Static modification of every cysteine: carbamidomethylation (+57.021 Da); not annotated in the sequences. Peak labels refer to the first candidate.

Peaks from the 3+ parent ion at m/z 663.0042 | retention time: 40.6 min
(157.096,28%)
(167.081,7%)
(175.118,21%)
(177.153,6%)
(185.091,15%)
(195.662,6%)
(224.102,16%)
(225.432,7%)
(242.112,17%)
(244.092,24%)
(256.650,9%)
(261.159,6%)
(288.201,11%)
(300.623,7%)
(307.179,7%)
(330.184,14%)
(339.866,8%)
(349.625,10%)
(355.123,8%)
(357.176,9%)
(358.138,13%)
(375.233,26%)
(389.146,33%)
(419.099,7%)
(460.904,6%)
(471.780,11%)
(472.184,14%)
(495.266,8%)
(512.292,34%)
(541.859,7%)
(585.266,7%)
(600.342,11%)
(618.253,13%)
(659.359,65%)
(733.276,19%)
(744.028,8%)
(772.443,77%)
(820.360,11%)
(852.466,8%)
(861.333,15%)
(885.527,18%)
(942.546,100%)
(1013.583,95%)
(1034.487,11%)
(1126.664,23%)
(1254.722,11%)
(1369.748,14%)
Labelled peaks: 157.096 a2 | 167.081 b2-H2O | 175.118 y1 | 185.091 b2 | 224.102 b3-H2O | 242.112 b3 | 244.092 internal-QD | 256.650 y4²⁺ | 261.159 internal-LF | 288.201 y2 | 330.184 y5²⁺ | 357.176 internal-DQL | 375.233 y3 | 389.146 b4 | 471.780 y8²⁺ | 472.184 b5-H2O | 495.266 y4-NH3 | 512.292 y4 | 618.253 b6 | 659.359 y5 | 733.276 b7 | 772.443 y6 | 861.333 b8 | 885.527 y7 | 942.546 y8 | 1013.583 y9 | 1126.664 y10 | 1254.722 y11 | 1369.748 y12
Proposed sequence: (+26)-ASGM(ox)TQDQLAGILFHSLR, probability 90%
Mods: an acetaldehyde adduct on the N-terminus and oxidation on M4
Monoisotopic mass: 1985.9993 Da
Backbone bonds with an ion: 15 of 17
Precursor neutral mass: 1985.991 Da

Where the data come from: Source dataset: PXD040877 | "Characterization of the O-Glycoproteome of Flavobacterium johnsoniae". Biological source: Flavobacterium johnsoniae UW101. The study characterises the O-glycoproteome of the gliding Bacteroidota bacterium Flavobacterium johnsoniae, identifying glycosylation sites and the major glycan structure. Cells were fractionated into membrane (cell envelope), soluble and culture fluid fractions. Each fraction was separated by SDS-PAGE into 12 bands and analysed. Proteolytic enzyme: trypsin. The spectra were recorded on Orbitrap Fusion Lumos.